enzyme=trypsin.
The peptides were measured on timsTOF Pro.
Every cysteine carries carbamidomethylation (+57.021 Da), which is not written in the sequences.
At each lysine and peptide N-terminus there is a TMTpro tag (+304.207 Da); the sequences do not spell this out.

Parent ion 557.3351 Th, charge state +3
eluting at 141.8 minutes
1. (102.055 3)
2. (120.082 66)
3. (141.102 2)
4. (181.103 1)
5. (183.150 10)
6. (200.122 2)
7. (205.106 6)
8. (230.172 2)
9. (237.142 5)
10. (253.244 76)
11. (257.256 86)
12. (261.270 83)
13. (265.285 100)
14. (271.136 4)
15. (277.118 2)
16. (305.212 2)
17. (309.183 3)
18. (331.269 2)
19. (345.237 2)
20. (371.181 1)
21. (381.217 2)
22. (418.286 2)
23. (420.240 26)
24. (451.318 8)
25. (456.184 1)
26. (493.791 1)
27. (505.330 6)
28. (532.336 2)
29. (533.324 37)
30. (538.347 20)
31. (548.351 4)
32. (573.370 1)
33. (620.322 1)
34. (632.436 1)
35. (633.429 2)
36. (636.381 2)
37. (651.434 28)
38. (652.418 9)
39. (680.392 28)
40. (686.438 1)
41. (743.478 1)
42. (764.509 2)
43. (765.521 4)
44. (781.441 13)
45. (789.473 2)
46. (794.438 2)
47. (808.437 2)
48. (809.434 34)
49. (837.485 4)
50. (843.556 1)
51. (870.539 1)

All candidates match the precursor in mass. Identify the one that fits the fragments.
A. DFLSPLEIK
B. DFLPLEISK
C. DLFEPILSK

C, peptide DLFEPILSK. Looking at matched b and y ions, we get 3 for A, 5 for B and 7 for C.

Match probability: 99%
Fragment assignments: [(451.318, "y_1"), (538.347, "y_2"), (651.434, "y_3"), (420.240, "b_1"), (533.324, "b_2"), (680.392, "b_3"), (809.434, "b_4"), (633.429, "y_3-H2O"), (843.556, "y_5-H2O"), (505.330, "a_2"), (781.441, "a_4"), (102.055, "Imm-E"), (120.082, "Imm-F"), (305.212, "cleaved tag")]